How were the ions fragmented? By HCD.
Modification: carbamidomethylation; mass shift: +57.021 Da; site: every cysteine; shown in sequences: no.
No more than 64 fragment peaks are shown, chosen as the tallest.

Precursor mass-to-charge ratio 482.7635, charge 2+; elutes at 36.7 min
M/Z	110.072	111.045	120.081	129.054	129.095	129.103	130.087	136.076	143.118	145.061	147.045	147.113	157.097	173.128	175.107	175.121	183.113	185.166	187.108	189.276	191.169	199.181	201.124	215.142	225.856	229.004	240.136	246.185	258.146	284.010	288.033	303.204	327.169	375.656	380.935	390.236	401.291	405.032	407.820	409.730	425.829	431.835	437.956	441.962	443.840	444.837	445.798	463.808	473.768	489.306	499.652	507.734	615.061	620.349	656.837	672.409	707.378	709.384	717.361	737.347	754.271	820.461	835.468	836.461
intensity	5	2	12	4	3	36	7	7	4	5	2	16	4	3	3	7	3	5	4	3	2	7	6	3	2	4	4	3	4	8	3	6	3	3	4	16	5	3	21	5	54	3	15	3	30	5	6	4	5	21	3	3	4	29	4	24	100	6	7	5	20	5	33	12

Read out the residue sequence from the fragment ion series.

The precursor is at m/z 482.7635, its charge is 2+, and its neutral mass is 963.512 Da.

y ladder, read from the C-terminal end, beginning with water plus a proton (19.018):
y1 147.113: +128.095 = K
y2 246.185: +99.072 = V
y3 303.204: +57.019 = G
y4 390.236: +87.032 = S
y5 489.306: +99.070 = V
y6 620.349: +131.043 = M
y7 707.378: +87.029 = S
y8 820.461: +113.083 = L/I
Step from the final y ion to the whole peptide (MH+): 144.06 = perhaps G + S (order unknown)

b ions in order from the N-terminus, measured from a proton (1.007):
b2 145.061: +144.054 = perhaps G + S (order unknown)
b3 258.146: +113.085 = L/I

So far the sequence reads <gap 144.054>LSMVSGVK, with masses in place of the unread parts. Each L may be isoleucine.

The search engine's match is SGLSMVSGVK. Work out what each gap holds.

144.054 Da is SG, whose residues add up to 144.053.
Calculated mass 963.506 Da; observed 963.512 Da.

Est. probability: 0.99
Peak annotations:
129.103 y1-18
130.087 y1-17
145.061 b2
147.113 y1
240.136 b3-18
246.185 y2
258.146 b3
303.204 y3
327.169 b4-18
390.236 y4
489.306 y5
620.349 y6
707.378 y7
820.461 y8